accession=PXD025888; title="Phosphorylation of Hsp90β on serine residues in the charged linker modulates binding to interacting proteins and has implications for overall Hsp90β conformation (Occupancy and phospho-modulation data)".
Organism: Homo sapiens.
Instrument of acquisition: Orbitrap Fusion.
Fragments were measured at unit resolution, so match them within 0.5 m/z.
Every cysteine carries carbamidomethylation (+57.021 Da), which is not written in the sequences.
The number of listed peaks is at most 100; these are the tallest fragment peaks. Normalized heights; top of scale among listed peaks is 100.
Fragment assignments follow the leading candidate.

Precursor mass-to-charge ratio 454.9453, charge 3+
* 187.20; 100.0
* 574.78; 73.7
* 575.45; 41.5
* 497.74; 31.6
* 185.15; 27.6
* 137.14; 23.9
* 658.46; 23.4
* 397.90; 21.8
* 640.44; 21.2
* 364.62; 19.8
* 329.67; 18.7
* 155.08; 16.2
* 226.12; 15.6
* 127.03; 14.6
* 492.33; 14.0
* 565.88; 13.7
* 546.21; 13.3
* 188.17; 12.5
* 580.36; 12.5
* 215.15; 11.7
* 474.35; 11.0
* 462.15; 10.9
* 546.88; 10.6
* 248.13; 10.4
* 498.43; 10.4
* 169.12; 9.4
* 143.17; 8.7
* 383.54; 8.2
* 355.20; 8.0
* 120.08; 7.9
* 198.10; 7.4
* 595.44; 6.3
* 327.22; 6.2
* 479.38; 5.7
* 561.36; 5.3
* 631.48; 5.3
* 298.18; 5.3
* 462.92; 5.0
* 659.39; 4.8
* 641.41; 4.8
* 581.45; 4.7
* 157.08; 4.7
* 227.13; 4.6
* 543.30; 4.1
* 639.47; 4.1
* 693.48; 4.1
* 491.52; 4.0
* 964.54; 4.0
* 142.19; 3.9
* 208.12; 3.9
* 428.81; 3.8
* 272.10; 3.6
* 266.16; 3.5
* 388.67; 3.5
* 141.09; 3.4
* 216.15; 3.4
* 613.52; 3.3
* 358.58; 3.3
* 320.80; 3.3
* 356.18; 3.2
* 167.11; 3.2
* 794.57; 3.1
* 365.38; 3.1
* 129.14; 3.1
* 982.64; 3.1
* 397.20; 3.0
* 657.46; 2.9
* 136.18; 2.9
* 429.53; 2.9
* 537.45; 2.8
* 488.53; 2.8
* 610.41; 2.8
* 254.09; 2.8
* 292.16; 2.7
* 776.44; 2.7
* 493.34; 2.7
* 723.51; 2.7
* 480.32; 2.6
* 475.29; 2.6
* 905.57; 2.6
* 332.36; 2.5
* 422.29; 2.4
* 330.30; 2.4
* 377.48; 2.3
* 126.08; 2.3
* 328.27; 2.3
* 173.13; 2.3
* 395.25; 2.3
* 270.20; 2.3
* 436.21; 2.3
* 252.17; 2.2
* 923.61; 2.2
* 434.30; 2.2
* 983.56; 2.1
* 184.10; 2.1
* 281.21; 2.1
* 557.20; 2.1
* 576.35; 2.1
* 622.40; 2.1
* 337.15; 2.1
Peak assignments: 185.15 -> y(1) | 187.20 -> a(2) | 215.15 -> b(2) | 272.10 -> b(3) | 329.67 -> y(5)(2+) | 364.62 -> y(9)(3+) | 397.90 -> y(6)(2+) | 462.15 -> y(7)(2+) | 497.74 -> y(8)(2+) | 546.21 -> y(9)(2+) | 561.36 -> y(4) | 565.88 -> y(10)-H2O(2+) | 574.78 -> y(10)(2+) | 640.44 -> y(5)-H2O | 658.46 -> y(5) | 659.39 -> y(5) iso1 | 794.57 -> y(6) | 923.61 -> y(7)
Proposed peptides:
1. TLGPAEK[+8.0142]PPLR[+10.0083]R[+10.0083] [0.99]
Explained intensity: 47%
Backbone bonds with an ion: 8 of 11
From protein: CapZ-interacting protein (RCSD1, Q6JBY9)
Position in protein: 230-241
Neutral mass: 1361.814 Da
Residues whose order the peaks leave open: T1-L2, P9-R11